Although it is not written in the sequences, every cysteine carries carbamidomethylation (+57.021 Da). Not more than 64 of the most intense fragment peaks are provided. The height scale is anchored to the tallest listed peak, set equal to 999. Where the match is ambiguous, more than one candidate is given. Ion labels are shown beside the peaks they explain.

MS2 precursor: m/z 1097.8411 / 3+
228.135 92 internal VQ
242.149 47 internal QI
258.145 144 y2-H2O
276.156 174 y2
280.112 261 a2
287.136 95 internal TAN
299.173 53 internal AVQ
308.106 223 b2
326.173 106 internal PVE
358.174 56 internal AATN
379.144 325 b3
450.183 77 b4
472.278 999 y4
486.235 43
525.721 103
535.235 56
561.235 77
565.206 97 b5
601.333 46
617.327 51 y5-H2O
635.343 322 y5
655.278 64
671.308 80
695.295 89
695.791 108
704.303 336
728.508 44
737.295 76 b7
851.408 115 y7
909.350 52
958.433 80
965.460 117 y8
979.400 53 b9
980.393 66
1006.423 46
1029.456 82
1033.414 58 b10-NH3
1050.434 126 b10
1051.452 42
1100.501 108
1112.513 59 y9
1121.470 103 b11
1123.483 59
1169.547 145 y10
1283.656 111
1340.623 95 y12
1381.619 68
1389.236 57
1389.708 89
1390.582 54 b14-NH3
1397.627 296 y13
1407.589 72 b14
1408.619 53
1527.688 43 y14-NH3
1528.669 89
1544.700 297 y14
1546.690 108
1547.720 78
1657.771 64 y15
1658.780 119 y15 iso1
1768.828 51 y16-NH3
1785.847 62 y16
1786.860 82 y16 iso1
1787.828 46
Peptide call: CFAADTANQAATNAVQIFGGNGFNSEYPVEK, firm, 99%
Elemental formula: C143H211N39O49S; Bond coverage: 21 of 30; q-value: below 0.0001; Precursor neutral mass: 3290.501 Da; Order not shown by the fragments: C1-F2, T6-A7, N8-Q9, T12-A14, G20-N21, S25-E26, P28-V29, E30-K31

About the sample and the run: Digest: trypsin. Fragmentation method: HCD.